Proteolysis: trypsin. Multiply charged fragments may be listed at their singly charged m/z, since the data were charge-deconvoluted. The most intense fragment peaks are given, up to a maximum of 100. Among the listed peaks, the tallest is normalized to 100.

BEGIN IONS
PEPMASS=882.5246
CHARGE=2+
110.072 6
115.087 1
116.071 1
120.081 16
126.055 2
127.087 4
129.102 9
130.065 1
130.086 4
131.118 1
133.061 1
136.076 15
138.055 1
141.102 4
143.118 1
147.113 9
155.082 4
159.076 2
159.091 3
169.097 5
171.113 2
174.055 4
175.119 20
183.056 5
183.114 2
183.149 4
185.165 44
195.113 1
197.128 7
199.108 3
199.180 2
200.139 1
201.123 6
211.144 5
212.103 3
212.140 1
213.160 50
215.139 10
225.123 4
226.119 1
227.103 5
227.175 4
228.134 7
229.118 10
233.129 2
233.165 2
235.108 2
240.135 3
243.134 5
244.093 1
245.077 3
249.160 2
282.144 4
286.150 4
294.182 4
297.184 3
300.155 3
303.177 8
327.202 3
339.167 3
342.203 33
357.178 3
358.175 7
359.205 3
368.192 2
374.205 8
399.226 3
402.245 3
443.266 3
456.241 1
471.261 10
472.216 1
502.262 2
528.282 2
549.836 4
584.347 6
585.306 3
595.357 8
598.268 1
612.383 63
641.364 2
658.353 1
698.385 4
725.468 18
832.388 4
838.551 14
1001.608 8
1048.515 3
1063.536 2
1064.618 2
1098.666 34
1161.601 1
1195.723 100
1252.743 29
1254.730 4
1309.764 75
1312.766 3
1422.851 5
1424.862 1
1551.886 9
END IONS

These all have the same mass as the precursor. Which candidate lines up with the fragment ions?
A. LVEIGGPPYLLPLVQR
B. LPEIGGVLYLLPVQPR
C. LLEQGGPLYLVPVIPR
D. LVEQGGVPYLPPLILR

A
b and y ions with a match: 16 for A, 5 for B, 3 for C and 5 for D.

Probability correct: 99%
Fragment ions:
ion	m/z
internal-GP-28	127.087
imm. Y	136.076
internal-IG-28	143.118
internal-GP	155.082
internal-IG	171.113
y1	175.119
internal-LP-28	183.149
a2	185.165
internal-PP	195.113
internal-LL-28	199.180
internal-VQ-28	200.139
internal-VE-28	201.123
internal-LP	211.144
internal-GGP	212.103
b2	213.160
internal-EI-28	215.139
internal-EI-18	225.123
internal-LL	227.175
internal-VQ	228.134
internal-VE	229.118
internal-EI	243.134
internal-EIG-18	282.144
y2-17	286.150
internal-EIG	300.155
y2	303.177
b3	342.203
internal-EIGG	357.178
internal-PPY	358.175
internal-PYL	374.205
internal-VEIG	399.226
y3	402.245
internal-PPYL	471.261
y9(2+)	549.836
internal-PPYLL	584.347
y5-17	595.357
y5	612.383
y6	725.468
y7	838.551
y8	1001.608
y9	1098.666
y10	1195.723
y11	1252.743
y12	1309.764
y13	1422.851
y14	1551.886